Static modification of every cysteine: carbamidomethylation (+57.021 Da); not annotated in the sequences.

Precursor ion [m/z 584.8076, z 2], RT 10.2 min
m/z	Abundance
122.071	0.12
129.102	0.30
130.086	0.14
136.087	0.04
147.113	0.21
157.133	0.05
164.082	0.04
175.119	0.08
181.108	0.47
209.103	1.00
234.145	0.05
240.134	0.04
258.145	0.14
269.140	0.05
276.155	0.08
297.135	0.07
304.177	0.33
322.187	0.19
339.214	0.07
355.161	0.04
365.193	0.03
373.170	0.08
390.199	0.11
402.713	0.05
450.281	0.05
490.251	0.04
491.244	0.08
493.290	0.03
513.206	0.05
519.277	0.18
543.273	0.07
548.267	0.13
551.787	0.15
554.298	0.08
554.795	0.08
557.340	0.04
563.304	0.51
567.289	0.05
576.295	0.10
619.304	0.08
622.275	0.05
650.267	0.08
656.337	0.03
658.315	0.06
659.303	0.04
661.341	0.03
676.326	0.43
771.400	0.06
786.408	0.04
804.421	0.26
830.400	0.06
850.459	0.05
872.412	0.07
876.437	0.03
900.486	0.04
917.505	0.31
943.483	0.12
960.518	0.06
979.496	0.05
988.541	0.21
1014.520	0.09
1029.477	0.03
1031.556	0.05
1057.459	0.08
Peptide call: (+43.01)-HALKGAGTNEK
Assignment confidence: 99%
Close rivals: n/a
Mods: carbamylation on the N-terminus
Calculated mass: 1167.5996 Da
Precursor mass error: +0.9 ppm
Organism: Homo sapiens
Neutral mass: 1167.601 Da
Identified fragments: 676.326 = y7, 917.505 = y9, 129.102 = y1-H2O, 804.421 = y8, 147.113 = y1, 988.541 = y10, 258.145 = y2-H2O, 130.086 = y1-NH3, 548.267 = y5, 390.199 = y3, 576.295 = prec-NH3 2+, 276.155 = y2, 373.170 = y3-NH3, 619.304 = y6, 491.244 = y4, 658.315 = y7-H2O, 402.713 = y8 2+, 659.303 = y7-NH3, 786.408 = y8-H2O, 900.486 = y9-NH3, 876.437 = b9-NH3, 493.290 = b4, 661.341 = b7-NH3, 365.193 = b3

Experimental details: Species sampled: Homo sapiens. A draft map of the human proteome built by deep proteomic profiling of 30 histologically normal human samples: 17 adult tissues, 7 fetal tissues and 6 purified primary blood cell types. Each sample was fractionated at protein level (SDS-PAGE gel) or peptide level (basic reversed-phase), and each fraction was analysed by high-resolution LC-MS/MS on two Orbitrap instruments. Enzyme: trypsin. Fragmentation = HCD.